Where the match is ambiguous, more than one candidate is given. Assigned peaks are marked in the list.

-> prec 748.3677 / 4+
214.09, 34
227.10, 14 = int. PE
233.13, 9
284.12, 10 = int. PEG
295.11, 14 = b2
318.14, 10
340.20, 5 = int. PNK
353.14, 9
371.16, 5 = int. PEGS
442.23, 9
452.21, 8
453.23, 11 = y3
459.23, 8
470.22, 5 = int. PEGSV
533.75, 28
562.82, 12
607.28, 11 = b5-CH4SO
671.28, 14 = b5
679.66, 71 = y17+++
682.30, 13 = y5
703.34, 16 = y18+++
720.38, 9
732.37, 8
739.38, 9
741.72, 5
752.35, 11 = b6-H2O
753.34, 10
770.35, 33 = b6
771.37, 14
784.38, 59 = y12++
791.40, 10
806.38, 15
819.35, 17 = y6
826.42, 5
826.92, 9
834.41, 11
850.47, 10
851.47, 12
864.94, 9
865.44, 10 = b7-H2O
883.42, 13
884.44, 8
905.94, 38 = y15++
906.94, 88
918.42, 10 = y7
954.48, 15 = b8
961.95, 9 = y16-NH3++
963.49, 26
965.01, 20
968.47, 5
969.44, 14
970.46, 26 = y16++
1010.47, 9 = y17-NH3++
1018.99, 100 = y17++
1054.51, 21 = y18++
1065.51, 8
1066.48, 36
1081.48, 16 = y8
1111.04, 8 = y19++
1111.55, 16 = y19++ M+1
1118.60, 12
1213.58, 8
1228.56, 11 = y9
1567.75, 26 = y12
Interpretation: FM(+15.99)QTFVLAPEGSVPNKFYVHNDMFR
Conf.: 0.99
Theoretical neutral mass: 2989.4255 Da
Precursor mass error: +5.4 ppm
Share of listed intensity explained: 56%
Backbone bonds with an ion: 14 of 24
Protein: Ras GTPase-activating protein-binding protein 2 (G3BP2, Q9UN86)
Order not shown by the fragments: F1-M2, Q3-F5, G11-V13, P14-K16, N21-D22, M23-R25

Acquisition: Organism of origin: Homo sapiens. Sample conditions: strain: HEK293T; material: cells. Digest: trypsin. Fragmentation was carried out by HCD.